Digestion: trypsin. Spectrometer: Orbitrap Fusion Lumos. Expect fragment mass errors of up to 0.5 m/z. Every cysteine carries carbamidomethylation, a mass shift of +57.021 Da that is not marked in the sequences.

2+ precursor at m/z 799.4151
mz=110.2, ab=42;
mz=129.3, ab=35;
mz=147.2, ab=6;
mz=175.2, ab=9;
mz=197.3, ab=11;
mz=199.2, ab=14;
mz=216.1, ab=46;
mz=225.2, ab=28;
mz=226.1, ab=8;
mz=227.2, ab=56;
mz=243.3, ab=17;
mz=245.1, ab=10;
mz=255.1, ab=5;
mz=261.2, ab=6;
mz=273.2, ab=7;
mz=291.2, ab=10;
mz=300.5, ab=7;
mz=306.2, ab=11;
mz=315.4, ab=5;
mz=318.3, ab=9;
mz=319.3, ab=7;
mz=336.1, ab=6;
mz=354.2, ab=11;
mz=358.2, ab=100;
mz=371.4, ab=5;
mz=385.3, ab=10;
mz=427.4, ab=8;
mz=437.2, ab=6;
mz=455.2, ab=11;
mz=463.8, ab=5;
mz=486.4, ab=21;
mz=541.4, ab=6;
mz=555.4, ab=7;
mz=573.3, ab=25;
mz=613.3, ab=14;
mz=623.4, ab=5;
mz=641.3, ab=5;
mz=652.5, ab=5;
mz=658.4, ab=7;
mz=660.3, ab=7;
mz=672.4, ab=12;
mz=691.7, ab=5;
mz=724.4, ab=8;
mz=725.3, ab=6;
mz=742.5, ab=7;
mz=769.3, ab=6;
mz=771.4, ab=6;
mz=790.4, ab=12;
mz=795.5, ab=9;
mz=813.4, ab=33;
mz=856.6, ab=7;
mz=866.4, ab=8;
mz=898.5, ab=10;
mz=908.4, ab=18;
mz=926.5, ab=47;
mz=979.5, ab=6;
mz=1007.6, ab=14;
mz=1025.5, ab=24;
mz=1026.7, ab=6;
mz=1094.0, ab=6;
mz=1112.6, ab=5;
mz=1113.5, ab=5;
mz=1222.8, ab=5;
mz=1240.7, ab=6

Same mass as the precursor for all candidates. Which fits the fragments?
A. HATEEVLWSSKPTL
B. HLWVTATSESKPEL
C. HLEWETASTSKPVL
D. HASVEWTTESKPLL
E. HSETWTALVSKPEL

Final answer: E, HSETWTALVSKPEL. In terms of matched b and y ions, the counts are 0 for A, 8 for B, 0 for C, 1 for D and 17 for E.

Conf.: very strong
Fragment annotation:
  197.3 a2
  225.2 b2
  243.3 y2-H2O
  261.2 y2
  336.1 b3-H2O
  354.2 b3
  358.2 y3
  427.4 a4
  437.2 b4-H2O
  455.2 b4
  463.8 b8²⁺
  486.4 y4
  555.4 y5-H2O
  573.3 y5
  613.3 a5
  623.4 b5-H2O
  641.3 b5
  672.4 y6
  724.4 b6-H2O
  790.4 precursor-H2O²⁺
  795.5 b7-H2O
  813.4 b7
  856.6 y8
  898.5 a8
  908.4 b8-H2O
  926.5 b8
  1007.6 b9-H2O
  1025.5 b9
  1026.7 b9 iso1
  1112.6 b10
  1222.8 b11-H2O
  1240.7 b11